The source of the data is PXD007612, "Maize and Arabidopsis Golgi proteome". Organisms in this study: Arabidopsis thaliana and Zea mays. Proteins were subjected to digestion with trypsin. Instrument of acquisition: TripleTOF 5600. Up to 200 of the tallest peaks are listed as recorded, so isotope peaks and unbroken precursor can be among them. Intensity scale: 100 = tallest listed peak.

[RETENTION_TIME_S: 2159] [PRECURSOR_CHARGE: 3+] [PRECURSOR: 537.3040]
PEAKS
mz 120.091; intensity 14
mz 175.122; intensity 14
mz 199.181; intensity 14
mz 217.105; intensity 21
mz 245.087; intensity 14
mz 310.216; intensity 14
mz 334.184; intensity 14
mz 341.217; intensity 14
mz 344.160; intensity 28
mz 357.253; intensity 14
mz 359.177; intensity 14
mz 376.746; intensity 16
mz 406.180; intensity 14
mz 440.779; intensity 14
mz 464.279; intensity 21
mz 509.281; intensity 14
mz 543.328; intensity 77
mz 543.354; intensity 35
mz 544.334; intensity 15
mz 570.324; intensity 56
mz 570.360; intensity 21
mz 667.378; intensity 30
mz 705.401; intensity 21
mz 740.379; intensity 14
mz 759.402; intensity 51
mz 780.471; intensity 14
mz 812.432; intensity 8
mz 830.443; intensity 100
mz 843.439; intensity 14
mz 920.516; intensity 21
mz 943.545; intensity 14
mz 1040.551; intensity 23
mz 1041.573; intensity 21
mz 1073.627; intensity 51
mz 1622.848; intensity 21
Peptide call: IIGATNPLASEPGTIR
Assignment confidence: 90%
Modified residues: none
Monoisotopic mass: 1608.8835 Da
Matched intensity: 56%
Bonds covered: 6 of 15
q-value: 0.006
Observed mass: 1608.890 Da
Peak annotations:
ion	m/z
y(1)+	175.122
a(2)+	199.181
int GATN	344.160
y(5)+	543.328
y(5)+ isotope	544.334
b(6)+	570.324
b(7)+	667.378
y(15)-NH3++	740.379
y(7)+	759.402
b(8)+	780.471
y(8)-H2O+	812.432
y(8)+	830.443
b(10)-H2O+	920.516
y(9)+	943.545
y(10)+	1040.551